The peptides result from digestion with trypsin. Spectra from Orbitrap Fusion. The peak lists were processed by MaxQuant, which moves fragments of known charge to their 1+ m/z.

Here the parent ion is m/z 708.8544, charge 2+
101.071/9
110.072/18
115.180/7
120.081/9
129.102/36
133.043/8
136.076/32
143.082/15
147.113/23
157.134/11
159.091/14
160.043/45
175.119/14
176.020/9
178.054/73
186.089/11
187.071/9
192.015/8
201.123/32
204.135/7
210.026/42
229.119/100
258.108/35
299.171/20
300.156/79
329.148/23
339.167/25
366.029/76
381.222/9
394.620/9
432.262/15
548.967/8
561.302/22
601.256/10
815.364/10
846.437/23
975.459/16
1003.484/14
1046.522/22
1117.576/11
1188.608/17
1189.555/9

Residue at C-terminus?
K, that is, lysine.

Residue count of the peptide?
The peptide has 13 residues.

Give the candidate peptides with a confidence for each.
IDAAAEGDIEWVK (99%)

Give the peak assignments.
y1 147.113
y3 432.262
y4 561.302
y7 846.437
y9 1046.522
b2 229.119
b3 300.156
y1-H2O 129.102
a2 201.123
internal DAA 258.108
internal DAAA 329.148
imm W 159.091